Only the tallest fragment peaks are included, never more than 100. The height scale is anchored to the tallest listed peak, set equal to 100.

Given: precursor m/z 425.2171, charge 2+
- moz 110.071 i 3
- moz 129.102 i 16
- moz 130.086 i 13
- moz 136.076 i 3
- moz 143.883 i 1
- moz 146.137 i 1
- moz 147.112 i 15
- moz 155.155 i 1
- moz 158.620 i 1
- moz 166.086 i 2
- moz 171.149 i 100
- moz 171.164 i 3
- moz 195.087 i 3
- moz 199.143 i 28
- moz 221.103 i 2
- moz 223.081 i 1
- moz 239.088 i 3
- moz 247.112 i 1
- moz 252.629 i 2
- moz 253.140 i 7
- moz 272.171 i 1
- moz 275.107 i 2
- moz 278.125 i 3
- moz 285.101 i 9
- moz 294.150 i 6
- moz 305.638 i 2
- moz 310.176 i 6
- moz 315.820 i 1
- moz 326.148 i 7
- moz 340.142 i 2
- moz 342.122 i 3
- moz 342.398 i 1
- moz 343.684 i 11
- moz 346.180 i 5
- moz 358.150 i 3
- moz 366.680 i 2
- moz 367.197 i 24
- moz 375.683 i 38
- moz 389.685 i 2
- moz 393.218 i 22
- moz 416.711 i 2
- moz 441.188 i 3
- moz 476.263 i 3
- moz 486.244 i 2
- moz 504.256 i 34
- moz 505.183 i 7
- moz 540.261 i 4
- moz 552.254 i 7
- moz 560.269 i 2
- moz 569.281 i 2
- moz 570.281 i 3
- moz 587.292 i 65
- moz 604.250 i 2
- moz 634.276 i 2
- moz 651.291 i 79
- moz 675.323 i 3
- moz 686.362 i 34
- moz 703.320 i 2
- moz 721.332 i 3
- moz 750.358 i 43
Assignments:
- 171.15: a2
- 651.29: y5
- 587.29: y5-CH4SO
- 750.36: y6
- 375.68: y6++
- 504.26: y4
- 686.36: y6-CH4SO
- 199.14: b2
- 367.20: y3
- 393.22: precursor-CH4SO++
- 129.10: y1-H2O
- 147.11: y1
- 130.09: y1-NH3
- 343.68: y6-CH4SO++
- 285.10: int. M(+15.99)H
- 505.18: int. M(+15.99)HGY
- 326.15: y5++
- 310.18: y2
- 294.15: y5-CH4SO++
- 346.18: b3
- 540.26: b5
- 110.07: imm. H
- 675.32: a6
- 136.08: imm. Y
- 342.12: int. M(+15.99)HG
- 195.09: int. HG
- 358.15: int. HGY
- 441.19: int. VM(+15.99)HG
- 476.26: b5-CH4SO
- 703.32: b6
- 486.24: y4-H2O
- 252.63: y4++
- 247.11: int. VM(+15.99)
What it could be:
1. VVM(+15.99)HGYK	99%
Chemical formula: C38H60N10O10S | Precursor error: -2.1 ppm | From protein: Cytochrome P450 2E1 (CYP2E1, P05181) | Protein positions: 78-84 | Protein's organism: Homo sapiens

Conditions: Sample species: Homo sapiens. These are HCD spectra.